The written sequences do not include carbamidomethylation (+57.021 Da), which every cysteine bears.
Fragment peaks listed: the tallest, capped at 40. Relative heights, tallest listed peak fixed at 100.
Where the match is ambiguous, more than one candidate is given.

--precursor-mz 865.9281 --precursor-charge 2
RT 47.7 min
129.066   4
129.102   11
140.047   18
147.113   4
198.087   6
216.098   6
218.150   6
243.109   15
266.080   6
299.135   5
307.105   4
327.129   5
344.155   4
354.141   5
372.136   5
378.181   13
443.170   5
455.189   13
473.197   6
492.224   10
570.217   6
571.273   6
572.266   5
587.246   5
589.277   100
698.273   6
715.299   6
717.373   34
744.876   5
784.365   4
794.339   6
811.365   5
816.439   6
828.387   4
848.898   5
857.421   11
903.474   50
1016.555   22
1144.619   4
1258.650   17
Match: GANTENQISVKPNCAK [99%]
PTMs: only the fixed ones
Chemical formula: C70H119N23O26S
Monoisotopic mass: 1729.8417 Da
Share of listed intensity explained: 87%
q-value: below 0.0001
Protein's organism: Nematostella vectensis
Observed mass: 1729.842 Da
Fragment ions:
129.066	b2
129.102	y1-18
147.113	y1
198.087	internal NT-18
216.098	internal NT
218.150	y2
243.109	b3
327.129	b4-17
344.155	b4
372.136	internal PNC
378.181	y3
443.170	internal PNCA
455.189	b5-18
473.197	b5
492.224	y4
570.217	b6-17
587.246	b6
589.277	y5
698.273	b7-17
715.299	b7
717.373	y6
744.876	y13^2
784.365	b15-17^2
811.365	b8-17
816.439	y7
828.387	b8
857.421	prec-17^2
903.474	y8
1016.555	y9
1144.619	y10
1258.650	y11

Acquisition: Source organism: Nematostella vectensis. The proteins had been digested by trypsin. Instrument = Q Exactive; fragmentation = HCD.